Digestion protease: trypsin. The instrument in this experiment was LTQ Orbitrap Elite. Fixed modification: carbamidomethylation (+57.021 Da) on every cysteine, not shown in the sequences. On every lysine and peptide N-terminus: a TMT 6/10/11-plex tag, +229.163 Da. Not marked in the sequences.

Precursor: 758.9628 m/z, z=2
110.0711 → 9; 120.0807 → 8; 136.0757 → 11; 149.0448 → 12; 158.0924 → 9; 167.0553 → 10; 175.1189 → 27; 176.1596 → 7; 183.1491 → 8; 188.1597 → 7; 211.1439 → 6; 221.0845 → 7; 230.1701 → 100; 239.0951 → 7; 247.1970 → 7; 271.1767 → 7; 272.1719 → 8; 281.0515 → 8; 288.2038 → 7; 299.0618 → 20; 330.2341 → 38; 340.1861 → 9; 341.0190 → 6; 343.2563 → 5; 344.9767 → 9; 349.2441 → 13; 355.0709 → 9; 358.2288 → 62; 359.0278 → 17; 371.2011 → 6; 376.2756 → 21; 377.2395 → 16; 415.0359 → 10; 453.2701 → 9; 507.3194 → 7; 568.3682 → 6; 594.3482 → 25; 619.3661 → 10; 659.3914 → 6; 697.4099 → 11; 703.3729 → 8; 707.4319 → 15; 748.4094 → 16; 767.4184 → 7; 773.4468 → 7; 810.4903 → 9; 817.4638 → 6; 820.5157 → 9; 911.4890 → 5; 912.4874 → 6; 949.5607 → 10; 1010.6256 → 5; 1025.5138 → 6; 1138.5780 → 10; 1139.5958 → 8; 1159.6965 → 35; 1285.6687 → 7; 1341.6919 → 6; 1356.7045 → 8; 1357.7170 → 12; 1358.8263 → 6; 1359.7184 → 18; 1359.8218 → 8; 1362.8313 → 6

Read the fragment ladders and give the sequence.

Neutral precursor mass: 1515.911 Da, from m/z 758.9628 at charge 2+.

y ions: C-terminus first, starting mass water plus a proton (19.018):
y1 376.2756: +357.2578 = K(+229.16)
y2 507.3194: +131.0438 = M
y3 594.3482: +87.0288 = S
y4 707.4319: +113.0837 = L/I
y5 820.5157: +113.0838 = L/I
y6 949.5607: +129.0450 = E
y8 1159.6965: +210.1358 = a gap that could be L/I + P
Remainder from the last y ion to MH+: 357.22 = Q with the terminal +229.16

b series, read from the N-terminus, beginning at a proton (1.007):
b1 358.2288: +357.2215 = Q with the terminal +229.16
b3 568.3682: +210.1394 = a gap that could be L/I + P
b4 697.4099: +129.0417 = E
b5 810.4903: +113.0804 = L/I

From these steps alone: Q<210.1394>ELLSMK. Mass does not tell L from I, so L stands for either.

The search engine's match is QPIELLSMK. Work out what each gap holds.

PI accounts for the 210.1394 gap (calc. 210.137).
The whole peptide comes to 1515.910 Da, against 1515.911 measured.

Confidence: 99%
Annotated peaks: 230.1701 [cleaved tag]; 330.2341 [a1]; 340.1861 [int. PIE]; 358.2288 [b1]; 376.2756 [y1]; 453.2701 [int. PIEL]; 507.3194 [y2]; 568.3682 [b3]; 594.3482 [y3]; 697.4099 [b4]; 707.4319 [y4]; 810.4903 [b5]; 820.5157 [y5]; 949.5607 [y6]; 1159.6965 [y8]